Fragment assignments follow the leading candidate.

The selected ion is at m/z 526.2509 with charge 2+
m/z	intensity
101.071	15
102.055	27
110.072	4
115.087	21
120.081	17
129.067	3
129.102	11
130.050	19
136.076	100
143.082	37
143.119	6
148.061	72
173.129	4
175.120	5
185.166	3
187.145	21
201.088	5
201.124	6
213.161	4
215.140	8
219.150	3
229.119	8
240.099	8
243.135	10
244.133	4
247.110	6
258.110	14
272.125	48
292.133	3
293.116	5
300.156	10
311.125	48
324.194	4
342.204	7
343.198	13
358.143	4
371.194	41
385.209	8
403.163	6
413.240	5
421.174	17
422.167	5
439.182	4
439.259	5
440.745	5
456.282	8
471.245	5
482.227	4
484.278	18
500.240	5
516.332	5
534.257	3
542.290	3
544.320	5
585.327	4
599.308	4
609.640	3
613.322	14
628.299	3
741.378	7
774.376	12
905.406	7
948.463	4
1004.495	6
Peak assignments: 148.061 (y(1)), 311.125 (y(2)), 439.182 (y(3)), 143.082 (b(2)), 272.125 (b(3)), 371.194 (b(4)), 484.278 (b(5)), 613.322 (b(6)), 741.378 (b(7)), 130.050 (y(1)-18), 293.116 (y(2)-18), 421.174 (y(3)-18), 115.087 (a(2)), 244.133 (a(3)), 343.198 (a(4)), 456.282 (a(5)), 585.327 (a(6)), 185.166 (int VL-28), 201.088 (int AE), 201.124 (int EV-28), 213.161 (int VL), 215.140 (int LE-28), 229.119 (int EV), 240.099 (int EQ-18), 243.135 (int LE), 258.110 (int EQ), 292.133 (int QY), 300.156 (int AEV), 324.194 (int EVL-18), 342.204 (int EVL), 413.240 (int AEVL), 471.245 (int EVLE), 534.257 (int LEQY), 101.071 (immonium Q), 102.055 (immonium E), 136.076 (immonium Y)
Plausible peptides:
  AAEVLEQYE | almost certain, 99%
Calculated mass: 1050.4870 Da; Share of listed intensity explained: 78%; Backbone bonds with an ion: 7 of 8; Protein: NADH-quinone oxidoreductase subunit E (SAMN02745219_03255, A0A1M6LVU2); Precursor neutral mass: 1050.487 Da

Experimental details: Derived from Desulfofundulus sp. TPOSR. The sample: strain: TPOSR (DSM 110707); genome: GCF_011393055.1; material: cells; treatment: lactate (20 mM) as electron donor; time: mid-exponential phase. Digestion of the proteins employed trypsin. Acquisition details: instrument Orbitrap Exploris 480, fragmentation HCD.